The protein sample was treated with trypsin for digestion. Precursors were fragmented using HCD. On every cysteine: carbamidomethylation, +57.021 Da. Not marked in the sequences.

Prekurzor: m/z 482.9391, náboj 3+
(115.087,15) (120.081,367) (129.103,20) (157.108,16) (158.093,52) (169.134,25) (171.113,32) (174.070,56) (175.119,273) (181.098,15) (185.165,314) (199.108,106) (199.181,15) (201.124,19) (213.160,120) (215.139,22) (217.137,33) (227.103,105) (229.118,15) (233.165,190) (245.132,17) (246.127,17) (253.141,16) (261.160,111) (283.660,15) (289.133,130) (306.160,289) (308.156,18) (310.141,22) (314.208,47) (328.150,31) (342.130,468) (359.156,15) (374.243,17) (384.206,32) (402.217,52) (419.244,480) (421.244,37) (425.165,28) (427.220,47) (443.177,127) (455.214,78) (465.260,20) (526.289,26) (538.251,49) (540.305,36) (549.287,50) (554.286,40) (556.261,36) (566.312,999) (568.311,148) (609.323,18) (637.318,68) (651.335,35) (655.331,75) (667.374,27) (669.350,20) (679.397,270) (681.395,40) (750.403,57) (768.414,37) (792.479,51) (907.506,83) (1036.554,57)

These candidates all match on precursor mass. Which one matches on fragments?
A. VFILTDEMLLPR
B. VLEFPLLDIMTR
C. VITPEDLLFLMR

Option C.

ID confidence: 0.99
Fragment assignments: 175.119 = y1 | 306.160 = y2 | 419.244 = y3 | 566.312 = y4 | 283.660 = y4(2+) | 679.397 = y5 | 792.479 = y6 | 907.506 = y7 | 1036.554 = y8 | 213.160 = b2 | 314.208 = b3 | 540.305 = b5 | 655.331 = b6 | 768.414 = b7 | 157.108 = y1-H2O | 158.093 = y1-NH3 | 289.133 = y2-NH3 | 402.217 = y3-NH3 | 549.287 = y4-NH3 | 637.318 = b6-H2O | 750.403 = b7-H2O | 185.165 = a2 | 171.113 = int TP-CO | 181.098 = int TP-H2O | 199.108 = int TP | 201.124 = int DL-CO | 215.139 = int IT | 217.137 = int LM-CO | 227.103 = int PE | 229.118 = int DL | 233.165 = int LF-CO | 245.132 = int LM | 261.160 = int LF | 310.141 = int TPE-H2O | 328.150 = int TPE | 342.130 = int PED | 374.243 = int LLF | 443.177 = int TPED | 455.214 = int PEDL | 120.081 = immonium F